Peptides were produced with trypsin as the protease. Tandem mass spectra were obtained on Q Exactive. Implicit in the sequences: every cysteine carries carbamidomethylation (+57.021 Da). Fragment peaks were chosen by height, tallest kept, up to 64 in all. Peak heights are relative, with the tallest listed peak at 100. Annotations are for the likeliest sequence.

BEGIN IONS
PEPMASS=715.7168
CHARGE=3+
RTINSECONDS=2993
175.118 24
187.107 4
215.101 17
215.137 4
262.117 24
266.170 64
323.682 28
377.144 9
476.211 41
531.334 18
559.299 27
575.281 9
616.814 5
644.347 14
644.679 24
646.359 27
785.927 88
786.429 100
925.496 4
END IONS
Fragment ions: 175.118 = y1, 531.334 = y4, 266.170 = y4²⁺, 646.359 = y5, 323.682 = y5²⁺, 559.299 = y10²⁺, 616.814 = y11²⁺, 785.927 = y14²⁺, 644.347 = y17³⁺, 215.101 = b2, 476.211 = b4, 575.281 = b5, 187.107 = a2, 262.117 = FN internal, 377.144 = DFN internal, 644.679 = y17³⁺ iso1, 786.429 = y14²⁺ iso1
ID: VDFNVPLKDGVVTDDTRVR (confidence 90%)
Modified residues: none
Monoisotopic mass: 2144.1226 Da
Cleavages seen: 8 of 18
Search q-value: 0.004
Residues the ladder does not order: V1-D2, F3-N4, P6-K8, G10-D14, T16-V18